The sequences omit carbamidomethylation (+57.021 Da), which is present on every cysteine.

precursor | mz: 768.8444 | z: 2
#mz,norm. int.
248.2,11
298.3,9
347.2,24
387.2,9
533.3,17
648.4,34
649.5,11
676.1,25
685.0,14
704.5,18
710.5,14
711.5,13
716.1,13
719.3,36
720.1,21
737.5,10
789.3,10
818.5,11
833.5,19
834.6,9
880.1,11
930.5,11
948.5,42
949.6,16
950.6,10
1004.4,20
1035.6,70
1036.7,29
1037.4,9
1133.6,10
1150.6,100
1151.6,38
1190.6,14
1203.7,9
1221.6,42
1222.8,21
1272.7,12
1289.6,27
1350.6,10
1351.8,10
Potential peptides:
- VSEADSS[+27.9949]NADWVTK	0.90
Mods: formylation on S7
Elemental formula: C64H97N17O27
Precursor error: +0.2 ppm
Matched intensity: 84%
Bonds covered: 11 of 13
From protein: Complement factor B (CFB, P00751)
Observed mass: 1535.674 Da
Order taken from the database: V1-S2, T13-K14
Fragment assignments: y2 = 248.2, y3 = 347.2, y4 = 533.3, y5 = 648.4, y6 = 719.3, y7 = 833.5, y8 = 948.5, y9 = 1035.6, y10 = 1150.6, y11 = 1221.6, y12 = 1350.6, y12 2+ = 676.1, b4 = 387.2, b7 = 704.5, b8 = 818.5, b10 = 1004.4, b11 = 1190.6, b12 = 1289.6, y8-H2O = 930.5, y10-NH3 = 1133.6, y13-H2O 2+ = 710.5, b3-H2O = 298.3, b12-NH3 = 1272.7, y5 M+1 = 649.5, y7 M+1 = 834.6, y8 M+1 = 949.6, y9 M+1 = 1036.7, y10 M+1 = 1151.6, y11 M+1 = 1222.8

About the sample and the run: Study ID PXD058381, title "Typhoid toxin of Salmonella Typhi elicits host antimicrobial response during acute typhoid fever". The sample analysed here came from Homo sapiens. Plasma proteomics of human participants challenged with wild-type toxigenic or toxin-negative Salmonella Typhi, compared with uninfected baseline samples. The study asks which host proteins are released in response to typhoid toxin during bacteraemia. Experimental condition: material: blood plasma, immunodepleted of 14 abundant proteins. The digestion used trypsin. Acquired on LTQ Orbitrap Elite with CID. The fragment scans are low resolution (about ±0.5 m/z).